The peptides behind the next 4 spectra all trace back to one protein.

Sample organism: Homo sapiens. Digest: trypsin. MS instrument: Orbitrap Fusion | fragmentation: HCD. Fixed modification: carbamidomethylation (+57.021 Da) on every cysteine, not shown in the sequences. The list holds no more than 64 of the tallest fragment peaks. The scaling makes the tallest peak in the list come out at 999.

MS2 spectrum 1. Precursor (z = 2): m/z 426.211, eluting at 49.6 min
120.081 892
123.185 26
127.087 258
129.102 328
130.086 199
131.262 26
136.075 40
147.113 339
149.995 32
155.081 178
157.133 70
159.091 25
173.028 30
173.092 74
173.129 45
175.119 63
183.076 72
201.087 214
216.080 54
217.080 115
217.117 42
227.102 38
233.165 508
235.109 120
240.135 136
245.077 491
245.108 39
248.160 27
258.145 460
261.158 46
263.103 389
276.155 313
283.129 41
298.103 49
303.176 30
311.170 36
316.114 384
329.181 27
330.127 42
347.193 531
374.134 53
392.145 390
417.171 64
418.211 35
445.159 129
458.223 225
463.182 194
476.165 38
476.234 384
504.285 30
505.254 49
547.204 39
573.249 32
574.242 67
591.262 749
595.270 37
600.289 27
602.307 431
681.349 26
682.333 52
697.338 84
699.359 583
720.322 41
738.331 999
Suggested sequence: IFDEAEK - 0.99
Fragment annotation:
Imm-F 120.081
y1-H2O 129.102
y1-NH3 130.086
y1 147.113
internal EA-CO 173.092
internal EA-H2O 183.076
internal EA 201.087
internal DE-CO 217.080
a2 233.165
internal FD-CO 235.109
internal DE 245.077
y2-H2O 258.145
b2 261.158
internal FD 263.103
y2 276.155
internal DEA-H2O 298.103
internal DEA 316.114
y3-H2O 329.181
internal EAE 330.127
y3 347.193
internal FDE-H2O 374.134
internal FDE 392.145
internal DEAE 445.159
y4-H2O 458.223
internal FDEA 463.182
y4 476.234
y5-H2O 573.249
y5 591.262
y6-H2O 720.322
y6 738.331

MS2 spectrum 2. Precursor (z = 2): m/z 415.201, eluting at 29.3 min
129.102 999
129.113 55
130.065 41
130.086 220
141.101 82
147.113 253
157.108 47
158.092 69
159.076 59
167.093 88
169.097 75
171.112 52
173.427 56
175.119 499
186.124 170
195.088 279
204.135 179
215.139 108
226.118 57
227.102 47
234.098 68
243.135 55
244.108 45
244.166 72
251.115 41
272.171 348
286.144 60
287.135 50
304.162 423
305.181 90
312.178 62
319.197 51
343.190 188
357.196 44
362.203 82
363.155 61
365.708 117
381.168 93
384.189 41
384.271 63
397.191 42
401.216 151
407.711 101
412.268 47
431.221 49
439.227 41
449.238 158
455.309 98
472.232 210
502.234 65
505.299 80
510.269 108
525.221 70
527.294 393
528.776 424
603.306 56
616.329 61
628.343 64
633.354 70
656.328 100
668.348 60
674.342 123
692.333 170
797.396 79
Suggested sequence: HGWSGTGK - 0.99
Fragment annotation:
y1-H2O 129.102
y1-NH3 130.086
y1 147.113
a2 167.093
y2-H2O 186.124
b2 195.088
y2 204.135
y3 305.181
y4 362.203
b3-H2O 363.155
b3 381.168
y5-H2O 431.221
y5 449.238
b5 525.221
y7 692.333

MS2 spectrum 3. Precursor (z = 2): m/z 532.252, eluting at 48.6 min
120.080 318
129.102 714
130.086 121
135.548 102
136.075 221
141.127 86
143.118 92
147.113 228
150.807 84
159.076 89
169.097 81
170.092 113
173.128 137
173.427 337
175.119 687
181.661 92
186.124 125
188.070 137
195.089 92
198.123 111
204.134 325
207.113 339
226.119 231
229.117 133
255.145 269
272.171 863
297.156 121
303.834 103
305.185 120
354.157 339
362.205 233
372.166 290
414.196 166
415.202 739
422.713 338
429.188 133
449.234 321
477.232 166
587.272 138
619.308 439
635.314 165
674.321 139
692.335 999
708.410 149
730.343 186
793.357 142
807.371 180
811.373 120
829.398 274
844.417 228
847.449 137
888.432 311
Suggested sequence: SFHGWSGTGK - 0.99
Fragment annotation:
Imm-F 120.080
y1-H2O 129.102
y1-NH3 130.086
y1 147.113
internal GT 159.076
y2-H2O 186.124
internal HG 195.089
y2 204.134
a2 207.113
y3 305.185
b3-H2O 354.157
y4 362.205
b3 372.166
y8^2 415.202
b4 429.188
y5 449.234
y6 635.314
y7-H2O 674.321
y7 692.335
y8-H2O 811.373
y8 829.398

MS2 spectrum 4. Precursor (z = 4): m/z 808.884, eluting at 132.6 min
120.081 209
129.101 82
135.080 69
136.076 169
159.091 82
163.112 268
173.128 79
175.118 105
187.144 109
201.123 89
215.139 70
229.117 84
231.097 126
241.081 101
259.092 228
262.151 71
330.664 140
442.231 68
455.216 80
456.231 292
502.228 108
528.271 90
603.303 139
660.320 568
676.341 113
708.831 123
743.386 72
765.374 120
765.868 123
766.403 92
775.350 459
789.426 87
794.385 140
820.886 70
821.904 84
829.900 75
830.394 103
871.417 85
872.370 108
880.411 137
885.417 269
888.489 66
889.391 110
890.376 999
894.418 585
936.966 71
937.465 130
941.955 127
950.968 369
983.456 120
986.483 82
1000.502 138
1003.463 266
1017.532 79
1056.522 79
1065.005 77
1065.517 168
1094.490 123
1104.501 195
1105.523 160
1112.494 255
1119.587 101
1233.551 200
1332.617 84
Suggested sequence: EEITMEHLEPHLQAEIVETIDN[Deamidated]GFGHSR - 0.99
Fragment annotation:
Imm-F 120.081
y1 175.118
internal IT-CO 187.144
internal VE-CO 201.123
internal IT 215.139
internal VE 229.117
a2 231.097
b2-H2O 241.081
b2 259.092
y2 262.151
y6^2 330.664
internal LQAE 442.231
b4-H2O 455.216
y4 456.231
y9^2 502.228
y5 603.303
y6 660.320
internal PHLQAE 676.341
y7 775.350
b13^2 794.385
b14-H2O^2 820.886
b14^2 829.900
y8-H2O 872.370
b15-H2O^2 885.417
y8 890.376
b15^2 894.418
b16-H2O^2 941.955
b16^2 950.968
b8 983.456
b17^2 1000.502
y9 1003.463
b18-NH3^2 1056.522
b18^2 1065.005
b9-H2O 1094.490
y10 1104.501
b9 1112.494
y11 1233.551
y12 1332.617

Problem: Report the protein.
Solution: Torsin-3A (TOR3A, Q9H497).

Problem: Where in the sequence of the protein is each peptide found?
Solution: SFHGWSGTGK (164-173), HGWSGTGK (166-173), IFDEAEK (233-239), EEITMEHLEPHLQAEIVETIDNGFGHSR (295-322).

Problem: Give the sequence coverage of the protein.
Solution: 45/397 residues (11%).